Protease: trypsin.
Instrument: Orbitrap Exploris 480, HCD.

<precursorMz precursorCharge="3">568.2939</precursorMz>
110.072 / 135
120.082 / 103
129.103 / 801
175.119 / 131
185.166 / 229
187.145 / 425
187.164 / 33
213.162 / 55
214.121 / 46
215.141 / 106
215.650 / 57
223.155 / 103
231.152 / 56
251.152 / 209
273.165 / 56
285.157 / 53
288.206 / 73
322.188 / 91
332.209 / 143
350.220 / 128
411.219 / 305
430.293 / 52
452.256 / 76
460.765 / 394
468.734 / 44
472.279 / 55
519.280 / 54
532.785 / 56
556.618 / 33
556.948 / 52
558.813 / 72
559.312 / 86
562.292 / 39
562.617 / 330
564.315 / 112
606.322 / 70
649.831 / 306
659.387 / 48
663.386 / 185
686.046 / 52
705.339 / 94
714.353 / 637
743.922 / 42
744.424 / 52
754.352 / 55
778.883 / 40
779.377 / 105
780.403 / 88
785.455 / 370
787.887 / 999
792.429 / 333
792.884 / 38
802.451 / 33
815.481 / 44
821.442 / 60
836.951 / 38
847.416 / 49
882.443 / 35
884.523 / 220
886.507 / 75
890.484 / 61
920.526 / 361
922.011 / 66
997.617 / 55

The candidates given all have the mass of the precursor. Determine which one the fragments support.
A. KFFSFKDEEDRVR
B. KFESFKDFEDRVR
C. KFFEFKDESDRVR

Answer: B
Totals of matched b and y ions: 6 for A, 13 for B and 6 for C.

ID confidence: 0.99
Identified fragments:
y1	175.119
y3	430.293
y3 2+	215.650
y4 2+	273.165
y6	821.442
y6 2+	411.219
y7 2+	468.734
y8 2+	532.785
y9 2+	606.322
y10 2+	649.831
y11 2+	714.353
y12 2+	787.887
b7	882.443
y11-H2O 2+	705.339
y12-H2O 2+	778.883
y12-NH3 2+	779.377
p-H2O 3+	562.292
p-NH3 3+	562.617
imm(F)	120.082
Likely co-fragmented peptide: TIKEVIEFR [z=2] - b2 215.141, y2 322.188, b4 472.279, y4 564.315, y5 663.386, y6 792.429, y7 920.526